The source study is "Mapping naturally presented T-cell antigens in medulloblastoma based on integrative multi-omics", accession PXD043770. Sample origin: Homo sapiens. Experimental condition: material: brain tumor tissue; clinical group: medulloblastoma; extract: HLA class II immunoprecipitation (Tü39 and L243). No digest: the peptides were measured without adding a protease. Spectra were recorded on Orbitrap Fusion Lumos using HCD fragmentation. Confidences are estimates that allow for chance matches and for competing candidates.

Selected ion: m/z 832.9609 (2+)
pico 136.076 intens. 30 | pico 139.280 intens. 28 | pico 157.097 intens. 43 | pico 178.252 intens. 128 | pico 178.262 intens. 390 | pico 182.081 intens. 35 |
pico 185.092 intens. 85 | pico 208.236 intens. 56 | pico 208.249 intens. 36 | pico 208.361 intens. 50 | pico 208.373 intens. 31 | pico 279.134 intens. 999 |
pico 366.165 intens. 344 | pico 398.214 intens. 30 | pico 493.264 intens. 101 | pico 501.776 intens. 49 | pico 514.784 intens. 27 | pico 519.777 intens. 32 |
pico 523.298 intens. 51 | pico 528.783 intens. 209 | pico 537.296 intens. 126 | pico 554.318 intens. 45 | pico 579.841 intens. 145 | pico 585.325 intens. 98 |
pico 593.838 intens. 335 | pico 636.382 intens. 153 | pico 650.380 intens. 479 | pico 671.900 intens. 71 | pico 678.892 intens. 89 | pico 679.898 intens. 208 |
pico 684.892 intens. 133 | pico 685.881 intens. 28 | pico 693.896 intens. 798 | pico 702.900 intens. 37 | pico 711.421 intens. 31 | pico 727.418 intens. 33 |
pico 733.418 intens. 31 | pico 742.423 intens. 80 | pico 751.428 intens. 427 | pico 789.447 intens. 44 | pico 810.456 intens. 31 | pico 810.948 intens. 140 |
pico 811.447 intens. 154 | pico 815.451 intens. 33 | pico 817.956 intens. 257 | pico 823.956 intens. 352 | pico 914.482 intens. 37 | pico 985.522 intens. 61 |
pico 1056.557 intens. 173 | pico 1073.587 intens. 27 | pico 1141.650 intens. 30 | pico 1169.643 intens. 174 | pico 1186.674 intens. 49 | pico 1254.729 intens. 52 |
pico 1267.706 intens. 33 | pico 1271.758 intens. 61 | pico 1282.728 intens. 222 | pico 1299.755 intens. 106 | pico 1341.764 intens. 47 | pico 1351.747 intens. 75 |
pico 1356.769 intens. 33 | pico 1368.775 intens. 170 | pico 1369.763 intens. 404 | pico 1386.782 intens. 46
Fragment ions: 182.08 is y1; 279.13 is y2; 366.17 is y3; 1267.71 is y11; 789.45 is y14^2+; 398.21 is b4; 554.32 is b5; 501.78 is b9^2+; 1073.59 is b10; 537.30 is b10^2+; 1186.67 is b11; 593.84 is b11^2+; 1299.76 is b12; 650.38 is b12^2+; 1386.78 is b13; 693.90 is b13^2+; 742.42 is b14^2+; 914.48 is b8-NH3; 985.52 is b9-NH3; 493.26 is b9-NH3^2+; 1056.56 is b10-NH3; 528.78 is b10-NH3^2+; 1169.64 is b11-NH3; 585.33 is b11-NH3^2+; 1282.73 is b12-NH3; 1368.78 is b13-H2O; 1369.76 is b13-NH3; 684.89 is b13-H2O^2+; 733.42 is b14-H2O^2+; 1271.76 is a12; 823.96 is p-H2O^2+; 157.10 is int. SP-CO; 185.09 is int. SP; 136.08 is Imm-Y
Sequence: SGPRRYTIAALLSPY
Certainty: 0.99
Molecular formula: C76H121N21O21; Calculated monoisotopic mass: 1663.9046 Da; Precursor error: +1.6 ppm; Share of listed intensity explained: 67%; Cleavages seen: 9 of 14; From protein: Transthyretin (TTR, P02766); Position in protein: 120-134; Taxon: Homo sapiens; Measured neutral mass: 1663.907 Da